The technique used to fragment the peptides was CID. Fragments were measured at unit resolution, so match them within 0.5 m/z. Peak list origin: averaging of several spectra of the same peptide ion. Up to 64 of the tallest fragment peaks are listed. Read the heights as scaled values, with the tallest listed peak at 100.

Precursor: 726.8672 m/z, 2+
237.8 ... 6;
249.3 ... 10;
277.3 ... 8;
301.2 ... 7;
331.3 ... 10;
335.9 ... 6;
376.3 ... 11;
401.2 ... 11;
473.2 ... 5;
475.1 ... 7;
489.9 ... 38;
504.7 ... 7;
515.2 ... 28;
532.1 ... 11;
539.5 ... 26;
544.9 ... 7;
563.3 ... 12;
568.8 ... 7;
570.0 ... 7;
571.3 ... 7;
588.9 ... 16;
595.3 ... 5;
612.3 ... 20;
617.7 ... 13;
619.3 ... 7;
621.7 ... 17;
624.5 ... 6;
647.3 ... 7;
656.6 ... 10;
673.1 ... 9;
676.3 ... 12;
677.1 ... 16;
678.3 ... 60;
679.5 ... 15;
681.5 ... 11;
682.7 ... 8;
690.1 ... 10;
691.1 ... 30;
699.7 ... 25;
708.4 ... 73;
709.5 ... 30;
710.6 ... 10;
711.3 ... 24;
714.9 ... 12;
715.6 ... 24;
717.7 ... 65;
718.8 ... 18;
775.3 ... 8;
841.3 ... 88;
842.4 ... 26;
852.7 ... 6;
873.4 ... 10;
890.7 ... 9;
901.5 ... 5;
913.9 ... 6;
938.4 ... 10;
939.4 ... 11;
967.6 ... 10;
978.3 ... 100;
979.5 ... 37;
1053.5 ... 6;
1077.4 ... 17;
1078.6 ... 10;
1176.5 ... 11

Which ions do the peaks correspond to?
y7	978.3
y6	841.3
parent-H2O++	717.7
y5	678.3
y7++	489.9
y4	515.2
y6 isotope	842.4
b5	612.3
y8	1077.4
y9++	588.9
y3	401.2
b3	376.3
y9	1176.5
y8 isotope	1078.6
b7	938.4
b6	775.3
b4	475.1
b5-NH3	595.3

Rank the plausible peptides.
YLVVHYYNPER (prob. 99%)

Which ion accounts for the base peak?
m/z 978.3 corresponds to y7, i.e. the last 7 residues (HYYNPER), charge 1+.